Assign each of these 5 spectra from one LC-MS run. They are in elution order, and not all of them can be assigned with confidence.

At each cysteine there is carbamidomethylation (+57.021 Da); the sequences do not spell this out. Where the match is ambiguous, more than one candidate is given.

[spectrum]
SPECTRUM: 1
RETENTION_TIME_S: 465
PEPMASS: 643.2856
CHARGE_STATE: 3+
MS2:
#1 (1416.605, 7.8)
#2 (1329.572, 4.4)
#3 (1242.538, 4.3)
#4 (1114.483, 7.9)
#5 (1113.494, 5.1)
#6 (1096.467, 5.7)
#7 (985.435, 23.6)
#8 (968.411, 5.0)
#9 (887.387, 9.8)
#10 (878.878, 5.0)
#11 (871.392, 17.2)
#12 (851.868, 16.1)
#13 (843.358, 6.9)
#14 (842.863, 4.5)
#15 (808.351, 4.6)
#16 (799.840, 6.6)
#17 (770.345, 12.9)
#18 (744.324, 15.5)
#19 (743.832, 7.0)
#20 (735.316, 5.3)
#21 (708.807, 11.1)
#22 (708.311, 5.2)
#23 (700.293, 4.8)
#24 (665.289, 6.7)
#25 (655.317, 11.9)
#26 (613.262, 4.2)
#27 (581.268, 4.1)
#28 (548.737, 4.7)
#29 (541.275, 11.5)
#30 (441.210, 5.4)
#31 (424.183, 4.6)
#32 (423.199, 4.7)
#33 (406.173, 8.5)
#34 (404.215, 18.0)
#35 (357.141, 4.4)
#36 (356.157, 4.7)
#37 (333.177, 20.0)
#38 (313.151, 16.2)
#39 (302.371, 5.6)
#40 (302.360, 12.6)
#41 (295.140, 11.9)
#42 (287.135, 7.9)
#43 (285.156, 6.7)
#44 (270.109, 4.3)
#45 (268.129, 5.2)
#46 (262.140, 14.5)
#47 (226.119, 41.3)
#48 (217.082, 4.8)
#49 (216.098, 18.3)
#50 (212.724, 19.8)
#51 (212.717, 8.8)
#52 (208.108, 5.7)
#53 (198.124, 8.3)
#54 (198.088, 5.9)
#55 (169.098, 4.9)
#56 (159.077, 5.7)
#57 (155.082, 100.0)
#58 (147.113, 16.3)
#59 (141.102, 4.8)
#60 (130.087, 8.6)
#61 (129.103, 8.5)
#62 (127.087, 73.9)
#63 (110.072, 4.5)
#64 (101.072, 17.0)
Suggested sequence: GPASQASSQ[Deamidated]QNTDNHAADK
Reliability: 70%
Next best: GPASQASSQQ[Deamidated]NTDNHAADK (prob. 30%)
Interpreted peaks (best match): 101.072 (imm(Q)), 110.072 (imm(H)), 127.087 (a2), 129.103 (y1-H2O), 130.087 (y1-NH3), 141.102 (int(PA-CO)), 147.113 (y1), 155.082 (b2), 159.077 (int(AS)), 169.098 (int(PA)), 198.088 (int(SQ-H2O)), 198.124 (a3), 208.108 (b3-H2O), 216.098 (int(SQ)), 217.082 (int(SQ[Deamidated])), 226.119 (b3), 262.140 (y2), 285.156 (a4), 287.135 (int(ASQ)), 295.140 (b4-H2O), 313.151 (b4), 333.177 (y3), 404.215 (y4), 423.199 (b5-H2O), 424.183 (b5-NH3), 441.210 (b5), 541.275 (y5), 548.737 (y10-NH3++), 581.268 (b7-H2O), 613.262 (y11-NH3++), 655.317 (y6), 665.289 (y12++), 700.293 (y13-NH3++), 708.807 (y13++), 735.316 (y14-H2O++), 744.324 (y14++), 770.345 (y7), 799.840 (y15-NH3++), 808.351 (y15++), 842.863 (y16-H2O++), 843.358 (y16-NH3++), 851.868 (y16++), 871.392 (y8), 878.878 (y17-NH3++), 887.387 (y17++), 968.411 (y9-NH3), 985.435 (y9), 1096.467 (y10-NH3), 1113.494 (y10), 1242.538 (y11), 1329.572 (y12), 1416.605 (y13)

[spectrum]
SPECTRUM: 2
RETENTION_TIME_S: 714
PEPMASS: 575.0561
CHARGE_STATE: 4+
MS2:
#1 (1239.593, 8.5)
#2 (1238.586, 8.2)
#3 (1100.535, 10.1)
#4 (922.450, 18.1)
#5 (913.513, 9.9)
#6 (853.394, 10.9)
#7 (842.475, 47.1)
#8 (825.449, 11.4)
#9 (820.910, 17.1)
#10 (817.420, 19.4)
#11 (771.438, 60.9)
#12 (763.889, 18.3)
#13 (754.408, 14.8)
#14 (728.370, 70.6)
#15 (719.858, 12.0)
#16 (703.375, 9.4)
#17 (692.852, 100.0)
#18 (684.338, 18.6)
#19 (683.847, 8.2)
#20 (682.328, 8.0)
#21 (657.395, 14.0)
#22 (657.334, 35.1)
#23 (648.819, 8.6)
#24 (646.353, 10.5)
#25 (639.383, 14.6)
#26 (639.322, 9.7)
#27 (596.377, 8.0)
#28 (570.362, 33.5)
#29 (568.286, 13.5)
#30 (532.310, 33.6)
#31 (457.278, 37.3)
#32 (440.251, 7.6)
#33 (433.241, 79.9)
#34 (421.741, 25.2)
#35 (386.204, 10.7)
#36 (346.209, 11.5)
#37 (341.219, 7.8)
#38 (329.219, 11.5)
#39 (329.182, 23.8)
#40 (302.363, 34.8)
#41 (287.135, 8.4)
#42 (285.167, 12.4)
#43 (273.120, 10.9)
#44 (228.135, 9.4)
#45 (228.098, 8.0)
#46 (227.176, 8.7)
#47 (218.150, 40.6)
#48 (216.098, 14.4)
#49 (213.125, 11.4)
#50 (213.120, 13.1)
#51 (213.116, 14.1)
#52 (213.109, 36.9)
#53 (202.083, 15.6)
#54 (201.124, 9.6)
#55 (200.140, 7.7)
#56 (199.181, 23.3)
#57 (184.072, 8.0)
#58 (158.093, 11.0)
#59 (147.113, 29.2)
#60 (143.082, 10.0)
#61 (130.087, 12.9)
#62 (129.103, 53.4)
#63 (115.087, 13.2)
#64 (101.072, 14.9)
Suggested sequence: KTVQLSNAAAGRPADNGNVSQAK
Reliability: 99%
Elemental formula: C94H161N33O34
Theoretical neutral mass: 2296.1884 Da
Bonds covered: 17 of 22
Order not shown by the fragments: K1-V3, G11-R12, P13-D15
Interpreted peaks: 101.072 (imm(Q)), 115.087 (int(AA-CO)), 129.103 (y1-H2O), 130.087 (y1-NH3), 143.082 (int(AA)), 147.113 (y1), 184.072 (int(SN-H2O)), 200.140 (y2-H2O), 201.124 (y2-NH3), 202.083 (int(SN)), 213.125 (b2-NH3), 216.098 (int(SQ)), 218.150 (y2), 228.135 (int(VQ)), 273.120 (int(SNA)), 285.167 (int(AGR)), 287.135 (int(SQA)), 329.182 (y3-NH3), 329.219 (b3), 341.219 (int(VQL)), 346.209 (y3), 386.204 (int(LSNA)), 421.741 (b8++), 433.241 (y4), 440.251 (b4-NH3), 457.278 (b4), 532.310 (y5), 570.362 (b5), 639.383 (b6-H2O), 646.353 (y6), 648.819 (y13-NH3++), 657.334 (y13++), 657.395 (b6), 683.847 (y14-H2O++), 684.338 (y14-NH3++), 692.852 (y14++), 703.375 (y7), 719.858 (y15-NH3++), 728.370 (y15++), 754.408 (b7-NH3), 763.889 (y16++), 771.438 (b7), 817.420 (y8), 820.910 (y17++), 825.449 (b8-NH3), 842.475 (b8), 913.513 (b9), 1100.535 (y11)

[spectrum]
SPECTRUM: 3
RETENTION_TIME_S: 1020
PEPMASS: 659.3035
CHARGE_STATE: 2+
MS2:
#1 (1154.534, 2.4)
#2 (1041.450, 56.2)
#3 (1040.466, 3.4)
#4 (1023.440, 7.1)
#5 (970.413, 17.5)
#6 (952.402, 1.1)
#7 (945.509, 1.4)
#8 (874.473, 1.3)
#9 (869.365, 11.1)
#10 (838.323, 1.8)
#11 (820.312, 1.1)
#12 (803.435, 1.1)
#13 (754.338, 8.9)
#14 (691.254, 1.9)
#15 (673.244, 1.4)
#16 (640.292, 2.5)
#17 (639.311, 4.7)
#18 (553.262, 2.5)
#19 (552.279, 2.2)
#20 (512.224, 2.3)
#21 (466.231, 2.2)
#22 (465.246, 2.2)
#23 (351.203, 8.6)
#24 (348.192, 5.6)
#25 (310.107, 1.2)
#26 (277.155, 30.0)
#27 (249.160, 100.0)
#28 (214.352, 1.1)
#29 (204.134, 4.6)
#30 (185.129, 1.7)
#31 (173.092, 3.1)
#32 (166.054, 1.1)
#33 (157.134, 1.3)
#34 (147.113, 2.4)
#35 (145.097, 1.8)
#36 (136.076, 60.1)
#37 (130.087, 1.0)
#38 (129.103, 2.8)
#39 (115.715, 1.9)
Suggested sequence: YIATDN[Deamidated]SSNFGK
Reliability: 40%
Next best: YLATDN[Deamidated]SSNFGK (prob. 40%); YIATDNSSN[Deamidated]FGK (prob. 15%)
Interpreted peaks (best match): 129.103 (y1-H2O), 130.087 (y1-NH3), 136.076 (imm(Y)), 145.097 (int(AT-CO)), 147.113 (y1), 157.134 (int(IA-CO)), 173.092 (int(AT)), 185.129 (int(IA)), 204.134 (y2), 249.160 (a2), 277.155 (b2), 348.192 (b3), 351.203 (y3), 465.246 (y4), 512.224 (y10-H2O++), 552.279 (y5), 639.311 (y6), 754.338 (y7), 869.365 (y8), 952.402 (y9-H2O), 970.413 (y9), 1023.440 (y10-H2O), 1041.450 (y10), 1154.534 (y11)

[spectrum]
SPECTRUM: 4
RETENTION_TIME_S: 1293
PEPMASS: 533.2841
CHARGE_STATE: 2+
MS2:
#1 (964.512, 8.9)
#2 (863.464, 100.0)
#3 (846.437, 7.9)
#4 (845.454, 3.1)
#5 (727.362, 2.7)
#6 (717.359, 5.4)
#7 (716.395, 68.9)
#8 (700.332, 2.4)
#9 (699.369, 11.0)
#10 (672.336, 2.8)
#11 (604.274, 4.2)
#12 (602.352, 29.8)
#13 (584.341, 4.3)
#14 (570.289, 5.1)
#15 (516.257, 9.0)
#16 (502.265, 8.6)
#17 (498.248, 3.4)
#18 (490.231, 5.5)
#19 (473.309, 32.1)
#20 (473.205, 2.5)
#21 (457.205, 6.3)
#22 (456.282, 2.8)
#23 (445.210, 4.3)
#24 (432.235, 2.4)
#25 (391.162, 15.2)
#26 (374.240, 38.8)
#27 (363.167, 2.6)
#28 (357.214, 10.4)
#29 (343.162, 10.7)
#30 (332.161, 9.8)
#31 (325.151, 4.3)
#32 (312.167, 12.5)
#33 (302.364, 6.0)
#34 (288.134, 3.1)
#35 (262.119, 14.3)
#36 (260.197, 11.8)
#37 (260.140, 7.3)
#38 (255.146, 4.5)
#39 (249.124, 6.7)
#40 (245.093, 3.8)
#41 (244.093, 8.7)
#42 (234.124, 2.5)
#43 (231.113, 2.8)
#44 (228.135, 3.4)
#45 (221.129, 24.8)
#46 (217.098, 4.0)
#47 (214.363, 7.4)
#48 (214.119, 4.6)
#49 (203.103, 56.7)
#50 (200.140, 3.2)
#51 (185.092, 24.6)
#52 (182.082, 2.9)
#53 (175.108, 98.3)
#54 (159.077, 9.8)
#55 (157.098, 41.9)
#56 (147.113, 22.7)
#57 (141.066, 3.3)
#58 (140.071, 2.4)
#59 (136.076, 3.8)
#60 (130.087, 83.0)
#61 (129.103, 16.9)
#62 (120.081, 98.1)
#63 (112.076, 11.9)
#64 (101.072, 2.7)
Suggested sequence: TTFNEVNLK
Reliability: 99%
Elemental formula: C47H76N12O16
Theoretical neutral mass: 1064.5502 Da
Bonds covered: 8 of 8
Order not shown by the fragments: none
Interpreted peaks: 120.081 (imm(F)), 129.103 (y1-H2O), 130.087 (y1-NH3), 147.113 (y1), 175.108 (a2), 185.092 (b2-H2O), 200.140 (int(NL-CO)), 203.103 (b2), 214.119 (int(VN)), 221.129 (int(TF-CO)), 228.135 (int(NL)), 231.113 (int(TF-H2O)), 234.124 (int(FN-CO)), 244.093 (int(NE)), 249.124 (int(TF)), 260.197 (y2), 262.119 (int(FN)), 325.151 (int(NEV-H2O)), 332.161 (b3-H2O), 343.162 (int(NEV)), 357.214 (y3-NH3), 363.167 (int(TFN)), 374.240 (y3), 391.162 (int(FNE)), 432.235 (y7++), 456.282 (y4-NH3), 457.205 (int(NEVN)), 473.309 (y4), 490.231 (int(FNEV)), 584.341 (y5-H2O), 602.352 (y5), 699.369 (y6-NH3), 716.395 (y6), 845.454 (y7-H2O), 846.437 (y7-NH3), 863.464 (y7), 964.512 (y8)

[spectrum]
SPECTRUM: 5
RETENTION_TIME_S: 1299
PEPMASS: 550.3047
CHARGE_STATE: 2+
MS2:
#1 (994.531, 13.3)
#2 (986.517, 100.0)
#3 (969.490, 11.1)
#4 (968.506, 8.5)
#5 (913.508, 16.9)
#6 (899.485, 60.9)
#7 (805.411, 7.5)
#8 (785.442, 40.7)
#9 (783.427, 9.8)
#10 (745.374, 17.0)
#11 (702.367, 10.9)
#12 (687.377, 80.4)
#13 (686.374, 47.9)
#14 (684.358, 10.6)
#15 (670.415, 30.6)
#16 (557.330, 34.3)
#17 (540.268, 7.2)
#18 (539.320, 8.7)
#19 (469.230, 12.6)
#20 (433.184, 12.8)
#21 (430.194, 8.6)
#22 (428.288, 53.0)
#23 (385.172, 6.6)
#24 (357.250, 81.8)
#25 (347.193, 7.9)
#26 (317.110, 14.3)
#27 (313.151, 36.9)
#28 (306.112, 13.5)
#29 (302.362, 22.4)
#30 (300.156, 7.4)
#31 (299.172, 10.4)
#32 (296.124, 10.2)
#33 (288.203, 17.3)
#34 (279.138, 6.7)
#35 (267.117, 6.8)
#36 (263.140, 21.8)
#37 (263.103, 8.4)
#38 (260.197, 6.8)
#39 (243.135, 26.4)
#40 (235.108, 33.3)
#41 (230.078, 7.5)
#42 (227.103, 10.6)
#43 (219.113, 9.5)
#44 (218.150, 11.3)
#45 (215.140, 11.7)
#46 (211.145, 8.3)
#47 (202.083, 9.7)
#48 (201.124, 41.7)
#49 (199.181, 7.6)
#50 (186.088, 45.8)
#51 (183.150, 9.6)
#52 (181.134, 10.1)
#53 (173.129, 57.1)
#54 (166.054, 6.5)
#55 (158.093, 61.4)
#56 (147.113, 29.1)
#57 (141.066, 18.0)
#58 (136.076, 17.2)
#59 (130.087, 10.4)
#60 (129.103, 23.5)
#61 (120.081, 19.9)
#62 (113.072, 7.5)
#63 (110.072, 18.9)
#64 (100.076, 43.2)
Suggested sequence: ISNDLQ[Deamidated]APIK
Reliability: 99%
Elemental formula: C48H82N12O17
Theoretical neutral mass: 1098.5921 Da
Bonds covered: 9 of 9
Order not shown by the fragments: none
Interpreted peaks: 129.103 (y1-H2O), 130.087 (y1-NH3), 147.113 (y1), 173.129 (a2), 201.124 (b2), 260.197 (y2), 317.110 (int(SND)), 357.250 (y3), 428.288 (y4), 430.194 (b4), 557.330 (y5), 670.415 (y6), 785.442 (y7), 899.485 (y8), 968.506 (y9-H2O), 969.490 (y9-NH3), 986.517 (y9)

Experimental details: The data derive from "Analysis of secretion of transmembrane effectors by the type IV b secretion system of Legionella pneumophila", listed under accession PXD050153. Sample: Legionella pneumophila. Digest: trypsin. MS instrument: Q Exactive | fragmentation: HCD.